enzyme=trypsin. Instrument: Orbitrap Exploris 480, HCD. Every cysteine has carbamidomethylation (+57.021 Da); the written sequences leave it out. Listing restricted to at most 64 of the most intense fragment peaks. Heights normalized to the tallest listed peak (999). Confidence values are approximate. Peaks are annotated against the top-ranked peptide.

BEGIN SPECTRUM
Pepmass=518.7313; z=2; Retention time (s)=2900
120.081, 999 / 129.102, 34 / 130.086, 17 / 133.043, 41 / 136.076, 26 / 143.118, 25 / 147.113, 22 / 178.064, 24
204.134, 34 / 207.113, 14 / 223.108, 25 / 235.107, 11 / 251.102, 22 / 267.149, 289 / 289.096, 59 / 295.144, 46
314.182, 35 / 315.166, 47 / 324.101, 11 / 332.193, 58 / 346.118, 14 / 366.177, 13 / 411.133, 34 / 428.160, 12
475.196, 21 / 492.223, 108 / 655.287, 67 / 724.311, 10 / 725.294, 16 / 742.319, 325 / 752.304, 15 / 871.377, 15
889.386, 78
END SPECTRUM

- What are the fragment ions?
  imm. F 120.081, y1-H2O+ 129.102, y1-NH3+ 130.086, imm. C(cam) 133.043, imm. Y 136.076, y1+ 147.113, y2+ 204.134, internal FS-CO 207.113, internal SY-CO 223.108, internal FS 235.107, internal SY 251.102, a2+ 267.149, internal CQ 289.096, b2+ 295.144, y3-H2O+ 314.182, y3-NH3+ 315.166, internal YC 324.101, y3+ 332.193, internal CQG 346.118, internal SYC 411.133, y4-NH3+ 475.196, y4+ 492.223, y5+ 655.287, y6-H2O+ 724.311, y6-NH3+ 725.294, y6+ 742.319, y7-H2O+ 871.377, y7+ 889.386

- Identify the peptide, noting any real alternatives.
  FFSYCQGK
Est. probability: 99%
Lower-ranked matches: none

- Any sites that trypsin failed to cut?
  The peptide contains none.

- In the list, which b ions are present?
  b2.

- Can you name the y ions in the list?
  y1, y2, y3, y4, y5, y6 and y7.